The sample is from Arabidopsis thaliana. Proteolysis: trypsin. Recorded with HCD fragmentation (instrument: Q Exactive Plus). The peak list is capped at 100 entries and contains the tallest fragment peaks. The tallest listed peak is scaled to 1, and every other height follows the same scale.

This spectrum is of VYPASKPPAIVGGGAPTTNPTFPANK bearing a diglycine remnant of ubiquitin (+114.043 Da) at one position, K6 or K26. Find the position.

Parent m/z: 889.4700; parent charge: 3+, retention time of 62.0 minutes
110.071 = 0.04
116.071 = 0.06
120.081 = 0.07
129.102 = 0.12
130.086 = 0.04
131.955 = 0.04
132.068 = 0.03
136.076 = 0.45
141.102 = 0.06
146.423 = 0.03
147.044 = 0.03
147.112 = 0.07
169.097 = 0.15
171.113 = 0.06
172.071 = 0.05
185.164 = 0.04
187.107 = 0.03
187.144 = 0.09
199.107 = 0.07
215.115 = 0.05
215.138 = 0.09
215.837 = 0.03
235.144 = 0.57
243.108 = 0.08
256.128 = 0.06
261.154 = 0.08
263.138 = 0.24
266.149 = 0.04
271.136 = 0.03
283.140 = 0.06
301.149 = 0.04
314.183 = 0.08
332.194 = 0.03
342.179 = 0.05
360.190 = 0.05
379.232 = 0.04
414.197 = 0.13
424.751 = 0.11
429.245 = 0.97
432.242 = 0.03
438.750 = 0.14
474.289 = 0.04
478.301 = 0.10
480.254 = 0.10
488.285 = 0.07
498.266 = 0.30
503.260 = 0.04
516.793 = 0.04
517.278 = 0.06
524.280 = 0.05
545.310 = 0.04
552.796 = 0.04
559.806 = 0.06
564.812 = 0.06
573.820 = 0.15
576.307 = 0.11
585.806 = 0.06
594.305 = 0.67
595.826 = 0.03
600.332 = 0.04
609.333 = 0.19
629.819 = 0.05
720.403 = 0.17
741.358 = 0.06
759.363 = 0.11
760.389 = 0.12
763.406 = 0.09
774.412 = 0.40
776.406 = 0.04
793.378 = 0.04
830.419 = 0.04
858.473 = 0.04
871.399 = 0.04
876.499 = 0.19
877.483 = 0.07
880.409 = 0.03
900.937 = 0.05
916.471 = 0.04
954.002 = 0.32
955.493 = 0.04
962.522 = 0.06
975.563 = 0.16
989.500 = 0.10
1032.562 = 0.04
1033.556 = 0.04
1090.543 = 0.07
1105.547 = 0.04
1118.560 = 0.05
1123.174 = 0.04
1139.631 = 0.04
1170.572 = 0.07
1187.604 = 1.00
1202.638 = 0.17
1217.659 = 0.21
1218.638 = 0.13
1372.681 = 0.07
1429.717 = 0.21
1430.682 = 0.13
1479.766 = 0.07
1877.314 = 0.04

So it is K6: VYPASK[GG]PPAIVGGGAPTTNPTFPANK. The site that agrees with y4 at 429.245, y11++ at 594.305 and y11 at 1187.604 is K6 and not K26.

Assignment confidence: near certain, 99%
What each peak is:
120.081: immonium F
129.102: y1-H2O
130.086: y1-NH3
136.076: immonium Y
141.102: internal PA-CO
147.112: y1
169.097: internal PA
171.113: internal PT-CO
172.071: internal GGG
199.107: internal PT
235.144: a2
243.108: internal GGGA
256.128: internal PAS
261.154: y2
263.138: b2
266.149: internal PPA
283.140: internal PAN
314.183: y3-H2O
332.194: y3
342.179: b3-H2O
360.190: b3
379.232: internal PPAI
414.197: internal PTTN
429.245: y4
478.301: internal PPAIV
498.266: internal PASK[GG]
524.280: internal SK[GG]PP
576.307: y5
594.305: y11++
629.819: y12++
760.389: b6
774.412: y7
954.002: y20++
989.500: y9
1090.543: y10
1170.572: y11-NH3
1187.604: y11
1202.638: y24++
1372.681: y14
1429.717: y15